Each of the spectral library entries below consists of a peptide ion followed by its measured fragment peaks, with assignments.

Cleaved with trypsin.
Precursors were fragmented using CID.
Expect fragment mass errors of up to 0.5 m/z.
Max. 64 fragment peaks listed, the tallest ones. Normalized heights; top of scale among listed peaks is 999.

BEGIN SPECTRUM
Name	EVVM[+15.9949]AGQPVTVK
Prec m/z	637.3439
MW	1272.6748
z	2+
• '201.18': 25 <a2+>
• '229.25': 29
• '230.07': 22
• '246.20': 33 <y2+>
• '247.10': 56
• '282.22': 22
• '310.23': 71 <b3-H2O+>
• '318.15': 49
• '328.29': 22 <b3+>
• '347.30': 220 <y3+>
• '348.28': 32
• '365.18': 55
• '404.28': 59
• '429.26': 23 <y4-NH3+>
• '441.75': 28
• '446.34': 27 <y4+>
• '447.28': 30 <a4+>
• '456.04': 27
• '457.20': 510 <b4-H2O+>
• '458.21': 65
• '464.49': 55
• '473.89': 353 <y9++>
• '475.08': 78
• '476.17': 29
• '476.98': 23
• '482.37': 38
• '491.40': 92
• '500.32': 26
• '503.21': 73
• '543.33': 999 <y5+>
• '544.35': 130 <y5+ isotope>
• '546.25': 116 <b5+>
• '547.36': 22 <b5+ isotope>
• '557.06': 33
• '649.42': 29
• '653.38': 25 <y6-H2O+>
• '654.38': 70 <y6-NH3+>
• '671.41': 122 <y6+>
• '672.49': 21 <y6+ isotope>
• '699.25': 27
• '712.78': 33
• '713.39': 142 <b7-H2O+>
• '714.43': 60
• '728.44': 772 <y7+>
• '729.42': 160 <y7+ isotope>
• '731.33': 162 <b7+>
• '732.46': 48 <b7+ isotope>
• '782.51': 34 <y8-NH3+>
• '799.49': 826 <y8+>
• '800.49': 189 <y8+ isotope>
• '909.45': 47 <b9-H2O+>
• '927.47': 119 <b9+>
• '928.53': 33
• '946.51': 271 <y9+>
• '947.53': 89 <y9+ isotope>
• '948.52': 26
• '1010.59': 28 <b10-H2O+>
• '1028.46': 28
• '1045.59': 82 <y10+>
• '1046.60': 39 <y10+ isotope>
• '1091.54': 66
• '1109.50': 22 <b11-H2O+>
• '1127.68': 66
• '1128.51': 27
END SPECTRUM
How sure: near certain, 99%

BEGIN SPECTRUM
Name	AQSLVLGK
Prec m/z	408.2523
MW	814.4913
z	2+
• '129.18': 28 <y1-H2O+>
• '147.08': 23 <y1+>
• '166.05': 35
• '183.09': 114 <b2-NH3+>
• '200.09': 192 <b2+>
• '201.09': 19
• '204.15': 61 <y2+>
• '246.18': 19
• '252.16': 90
• '256.31': 20
• '265.32': 84 <y5++>
• '266.25': 29
• '269.26': 32
• '270.24': 28
• '275.27': 20
• '315.00': 17
• '317.30': 119 <y3+>
• '319.36': 30
• '320.28': 19
• '322.88': 61
• '324.20': 42
• '327.62': 25
• '328.32': 32
• '416.36': 81 <y4+>
• '421.30': 105
• '422.32': 27
• '434.25': 17
• '464.31': 27
• '481.38': 27 <b5-H2O+>
• '494.33': 27
• '499.33': 22 <b5+>
• '501.13': 16
• '502.03': 22
• '510.49': 37
• '529.34': 245 <y5+>
• '530.43': 26 <y5+ isotope>
• '531.62': 27
• '532.28': 52
• '533.29': 24
• '538.50': 17
• '539.22': 19
• '541.36': 45
• '549.23': 68
• '550.30': 24
• '555.42': 17
• '557.32': 41
• '558.39': 27
• '561.53': 18
• '566.56': 26
• '567.35': 17
• '575.58': 44
• '587.31': 24
• '588.30': 28
• '594.32': 24 <b6-H2O+>
• '598.41': 119 <y6-H2O+>
• '599.37': 16
• '602.36': 41
• '612.44': 22 <b6+>
• '615.81': 41
• '616.46': 999 <y6+>
• '617.43': 111 <y6+ isotope>
• '664.32': 25
• '709.44': 20
• '727.50': 62 <y7-NH3+>
END SPECTRUM
How sure: near certain, 99%

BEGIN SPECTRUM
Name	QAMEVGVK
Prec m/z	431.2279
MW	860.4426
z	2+
• '129.11': 110 <y1-H2O+>
• '130.10': 91
• '147.15': 219 <y1+>
• '154.09': 126
• '155.06': 26
• '182.10': 210 <b2-H2O+>
• '183.11': 49
• '200.10': 34 <b2+>
• '211.17': 24
• '213.16': 25
• '218.24': 27
• '223.14': 101
• '228.11': 25
• '234.17': 21
• '238.08': 66
• '243.30': 21
• '244.25': 24
• '246.25': 108 <y2+>
• '251.17': 64
• '260.26': 27
• '261.15': 221
• '268.21': 31
• '285.31': 31 <y3-H2O+>
• '300.17': 27
• '303.26': 999 <y3+>
• '342.34': 30
• '343.36': 25
• '346.75': 21
• '348.62': 32
• '351.33': 24
• '402.44': 56 <y4+>
• '442.20': 334 <b4-H2O+>
• '443.21': 393 <b4-NH3+>
• '460.36': 21 <b4+>
• '496.08': 42
• '513.37': 122 <y5-H2O+>
• '514.28': 108
• '524.16': 41
• '531.29': 567 <y5+>
• '532.37': 32 <y5+ isotope>
• '541.26': 140 <b5-H2O+>
• '542.23': 315 <b5-NH3+>
• '543.33': 34 <b5-NH3+ isotope>
• '546.42': 27
• '554.39': 25
• '598.25': 704 <b6-H2O+>
• '599.27': 138
• '604.47': 24
• '610.25': 212
• '611.35': 84
• '615.39': 26
• '644.33': 27 <y6-H2O+>
• '658.43': 43
• '662.38': 649 <y6+>
• '663.47': 37 <y6+ isotope>
• '669.39': 167
• '670.40': 31
• '680.37': 24
• '696.71': 26
• '697.38': 442 <b7-H2O+>
• '698.36': 152
• '715.46': 73
• '733.40': 42 <y7+>
• '844.47': 46
END SPECTRUM
How sure: near certain, 99%

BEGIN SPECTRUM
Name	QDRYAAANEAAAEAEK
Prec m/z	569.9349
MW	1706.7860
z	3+
• '244.12': 136 <b2+>
• '246.20': 83
• '294.34': 81
• '315.18': 84
• '341.22': 84
• '347.32': 95 <y3+>
• '357.28': 79
• '372.85': 118
• '386.21': 86
• '388.85': 105 <b7++>
• '420.87': 96
• '424.11': 71
• '436.94': 253
• '437.96': 124
• '445.54': 71 <b8++>
• '476.21': 140 <y4+>
• '477.92': 178
• '478.91': 70
• '487.50': 170
• '488.33': 77
• '492.57': 186
• '493.36': 162
• '577.62': 182
• '578.41': 101
• '594.50': 74
• '603.15': 79
• '603.90': 66
• '614.26': 84
• '615.27': 211
• '616.39': 120
• '617.27': 119
• '618.31': 840 <y6+>
• '619.29': 175 <y6+ isotope>
• '634.28': 92 <b5+>
• '635.52': 349
• '636.44': 97
• '640.32': 101
• '660.71': 71
• '666.92': 173
• '679.00': 426
• '680.12': 72
• '688.34': 140
• '689.34': 723 <y7+>
• '690.35': 173 <y7+ isotope>
• '698.47': 248
• '699.43': 70
• '705.31': 153 <b6+>
• '707.55': 999
• '708.46': 265
• '711.35': 117
• '712.41': 66
• '744.29': 361
• '745.46': 155
• '747.99': 221
• '748.93': 70
• '757.06': 431
• '758.08': 126
• '759.22': 120
• '776.31': 258 <b7+>
• '777.36': 96 <b7+ isotope>
• '782.40': 134
• '818.30': 115 <y8+>
• '843.37': 107
• '932.46': 86 <y9+>
END SPECTRUM
How sure: near certain, 99%

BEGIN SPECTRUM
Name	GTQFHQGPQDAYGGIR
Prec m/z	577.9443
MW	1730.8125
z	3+
• '278.20': 82
• '341.32': 97
• '345.35': 138 <y3+>
• '361.28': 127
• '363.32': 80
• '385.30': 82 <y4-NH3+>
• '391.37': 105
• '394.36': 88
• '395.38': 92
• '398.30': 91
• '402.33': 978 <y4+>
• '403.37': 252 <y4+ isotope>
• '416.33': 83
• '418.35': 128
• '426.89': 159
• '434.45': 138
• '437.50': 77
• '451.41': 109
• '452.38': 83
• '484.44': 100
• '488.90': 573 <y9++>
• '491.38': 392 <b9++>
• '492.31': 88
• '493.44': 86
• '496.10': 118
• '497.96': 84
• '499.09': 83
• '500.99': 78
• '502.95': 89
• '565.35': 94 <y5+>
• '584.44': 113 <b11++>
• '636.40': 492 <y6+>
• '637.37': 171 <y6+ isotope>
• '648.55': 133
• '649.99': 450 <y12++>
• '652.05': 100
• '657.11': 589
• '658.09': 92
• '663.49': 80
• '666.04': 392 <b12++>
• '676.55': 89
• '685.60': 106
• '694.56': 90 <b13++>
• '695.39': 96
• '699.37': 139 <b6+>
• '714.67': 170
• '715.47': 125
• '723.58': 999 <y13++>
• '724.49': 111
• '736.48': 78
• '744.53': 85
• '751.44': 730 <y7+>
• '752.43': 213 <y7+ isotope>
• '756.39': 252 <b7+>
• '757.46': 77 <b7+ isotope>
• '759.48': 99
• '770.59': 91 <b15-H2O++>
• '778.77': 316
• '779.53': 243
• '787.44': 401 <y14++>
• '788.07': 392
• '810.40': 84
• '877.48': 77
• '879.46': 77 <y8+>
END SPECTRUM
How sure: near certain, 99%

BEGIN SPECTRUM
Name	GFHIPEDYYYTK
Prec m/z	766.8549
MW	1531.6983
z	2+
• '251.23': 20
• '307.16': 14
• '324.25': 170 <b3-H2O+>
• '325.27': 23
• '342.24': 232 <b3+>
• '343.27': 26
• '411.31': 14
• '420.26': 12
• '427.33': 51 <a4+>
• '428.29': 11
• '455.25': 149 <b4+>
• '456.26': 32 <b4+ isotope>
• '544.35': 10
• '562.41': 20
• '574.30': 13 <y4+>
• '636.00': 53
• '689.98': 41
• '796.42': 26 <b7+>
• '831.41': 14
• '852.36': 16
• '853.45': 11
• '864.90': 12
• '911.59': 16
• '942.44': 12
• '955.09': 16
• '959.54': 10
• '997.51': 10
• '1060.41': 19
• '1061.49': 14
• '1076.76': 16
• '1078.51': 999 <y8+>
• '1079.50': 469 <y8+ isotope>
• '1122.46': 14 <b9+>
• '1123.50': 23
• '1124.57': 12
• '1191.55': 90 <y9+>
• '1192.55': 56 <y9+ isotope>
• '1279.68': 10
• '1285.52': 13
END SPECTRUM
How sure: near certain, 99%